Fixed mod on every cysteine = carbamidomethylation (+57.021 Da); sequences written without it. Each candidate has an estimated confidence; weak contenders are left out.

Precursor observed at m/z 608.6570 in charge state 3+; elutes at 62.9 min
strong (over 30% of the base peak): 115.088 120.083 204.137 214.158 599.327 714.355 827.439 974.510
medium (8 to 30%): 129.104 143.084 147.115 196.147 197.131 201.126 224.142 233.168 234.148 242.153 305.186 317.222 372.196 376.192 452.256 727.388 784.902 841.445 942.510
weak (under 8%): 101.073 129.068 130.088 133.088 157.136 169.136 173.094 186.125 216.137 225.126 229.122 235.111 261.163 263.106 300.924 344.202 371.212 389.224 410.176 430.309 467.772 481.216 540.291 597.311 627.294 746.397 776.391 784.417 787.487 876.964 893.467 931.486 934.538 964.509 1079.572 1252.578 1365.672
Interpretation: AALDFLNHSFYN(+0.98)LIGK
Probability correct: 0.95
Mods: deamidation on N12
Theoretical neutral mass: 1822.9254 Da
Mass error: +13.0 ppm
Bond coverage: 11 of 15
From protein: Glucose-6-phosphate isomerase (pgi, A0A2R8A240)
Residues: 90-105
Organism: Carnobacterium divergens
Measured neutral mass: 1822.949 Da
Fragment assignments: 115.088 a2, 120.083 Imm-F, 129.104 y1-H2O, 130.088 y1-NH3, 143.084 b2, 147.115 y1, 186.125 y2-H2O, 204.137 y2, 317.222 y3, 376.192 internal-LDF, 430.309 y4, 540.291 y9++, 597.311 y10++, 727.388 y12++, 776.391 y13-NH3++, 784.902 y13++, 841.445 y14++, 876.964 y15++, 942.510 y8, 1079.572 y9

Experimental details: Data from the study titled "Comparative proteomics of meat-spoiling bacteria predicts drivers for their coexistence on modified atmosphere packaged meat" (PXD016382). Recorded for this sample: material: bacterial cells; medium: meat simulation medium; time: exponential growth phase. The digesting enzyme was trypsin. The fragmentation method was HCD, and the measurements were made on Q Exactive HF-X.